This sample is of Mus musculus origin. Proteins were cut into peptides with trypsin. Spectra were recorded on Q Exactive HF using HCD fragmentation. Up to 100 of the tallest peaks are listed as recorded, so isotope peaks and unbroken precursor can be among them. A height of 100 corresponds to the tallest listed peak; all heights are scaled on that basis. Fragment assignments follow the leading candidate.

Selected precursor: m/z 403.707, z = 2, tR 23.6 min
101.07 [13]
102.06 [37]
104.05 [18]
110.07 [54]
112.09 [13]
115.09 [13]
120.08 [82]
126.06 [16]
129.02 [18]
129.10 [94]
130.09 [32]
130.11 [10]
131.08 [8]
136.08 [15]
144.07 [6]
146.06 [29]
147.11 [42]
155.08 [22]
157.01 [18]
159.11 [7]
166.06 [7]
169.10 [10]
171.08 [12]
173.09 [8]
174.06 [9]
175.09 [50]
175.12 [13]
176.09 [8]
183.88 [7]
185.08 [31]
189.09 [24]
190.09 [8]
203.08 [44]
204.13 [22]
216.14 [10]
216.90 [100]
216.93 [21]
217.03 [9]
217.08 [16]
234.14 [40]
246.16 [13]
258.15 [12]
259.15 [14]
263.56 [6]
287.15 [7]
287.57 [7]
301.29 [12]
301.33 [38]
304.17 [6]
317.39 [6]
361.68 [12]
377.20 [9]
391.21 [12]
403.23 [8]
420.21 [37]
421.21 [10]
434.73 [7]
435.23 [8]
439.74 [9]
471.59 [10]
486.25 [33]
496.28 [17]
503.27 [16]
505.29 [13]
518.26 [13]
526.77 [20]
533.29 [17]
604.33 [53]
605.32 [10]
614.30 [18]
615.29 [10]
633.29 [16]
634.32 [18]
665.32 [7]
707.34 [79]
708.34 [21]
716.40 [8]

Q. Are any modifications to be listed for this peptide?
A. None.

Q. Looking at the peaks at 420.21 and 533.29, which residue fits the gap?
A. The interval measures 113.08 and matches leucine or isoleucine (L/I), residue mass 113.08.

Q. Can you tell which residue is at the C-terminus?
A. Lysine [K].

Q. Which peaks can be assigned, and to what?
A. 147.11 = y1, 234.14 = y2, 420.21 = y4, 533.29 = y5, 604.33 = y6, 707.34 = y7, 203.08 = b2, 129.10 = y1-H2O, 130.09 = y1-NH3, 216.14 = y2-H2O, 258.15 = y5-H2O²⁺, 175.09 = a2, 102.06 = imm. E, 130.11 = y1-H2O+i, 176.09 = a2+i, 421.21 = y4+i, 708.34 = y7+i

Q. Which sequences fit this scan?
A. VCALGESK
Confidence: 99%

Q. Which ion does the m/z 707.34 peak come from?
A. The signal at m/z 707.34 is annotated y7: the last 7 residues (CALGESK), charge 1+.